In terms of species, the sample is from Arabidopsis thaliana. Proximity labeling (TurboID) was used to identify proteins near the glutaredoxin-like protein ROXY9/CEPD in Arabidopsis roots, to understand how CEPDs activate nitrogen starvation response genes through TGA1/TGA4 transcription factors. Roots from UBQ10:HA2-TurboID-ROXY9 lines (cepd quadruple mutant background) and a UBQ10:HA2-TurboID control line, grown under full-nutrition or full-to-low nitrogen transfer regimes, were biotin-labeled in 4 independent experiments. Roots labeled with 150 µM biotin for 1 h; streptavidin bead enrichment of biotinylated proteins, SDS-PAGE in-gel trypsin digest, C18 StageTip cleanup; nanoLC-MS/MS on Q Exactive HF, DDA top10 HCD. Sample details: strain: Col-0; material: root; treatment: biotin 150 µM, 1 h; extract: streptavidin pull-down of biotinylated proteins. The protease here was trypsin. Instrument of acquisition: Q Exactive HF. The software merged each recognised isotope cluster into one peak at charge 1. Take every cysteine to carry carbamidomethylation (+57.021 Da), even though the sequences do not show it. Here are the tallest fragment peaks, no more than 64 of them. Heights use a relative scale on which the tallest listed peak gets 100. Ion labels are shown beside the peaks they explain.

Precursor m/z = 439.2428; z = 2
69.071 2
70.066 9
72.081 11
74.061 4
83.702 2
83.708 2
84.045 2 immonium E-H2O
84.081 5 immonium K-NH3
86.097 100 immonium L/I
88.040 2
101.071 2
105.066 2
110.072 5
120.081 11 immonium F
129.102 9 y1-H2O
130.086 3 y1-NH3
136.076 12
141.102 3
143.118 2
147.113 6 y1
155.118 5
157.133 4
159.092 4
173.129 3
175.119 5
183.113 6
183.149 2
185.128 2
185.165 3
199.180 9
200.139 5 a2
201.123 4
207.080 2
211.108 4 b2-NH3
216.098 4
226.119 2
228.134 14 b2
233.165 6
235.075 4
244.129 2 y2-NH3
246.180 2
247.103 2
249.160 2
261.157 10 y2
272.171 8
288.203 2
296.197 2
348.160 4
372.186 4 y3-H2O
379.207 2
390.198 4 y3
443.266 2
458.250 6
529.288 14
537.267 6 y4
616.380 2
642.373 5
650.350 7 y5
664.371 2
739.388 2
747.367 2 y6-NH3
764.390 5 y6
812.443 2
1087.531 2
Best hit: LNLFENK
Assignment confidence: probable, 95%
Modifications: none | Monoisotopic mass: 876.4705 Da | Bonds covered: 6 of 6 | Precursor neutral mass: 876.471 Da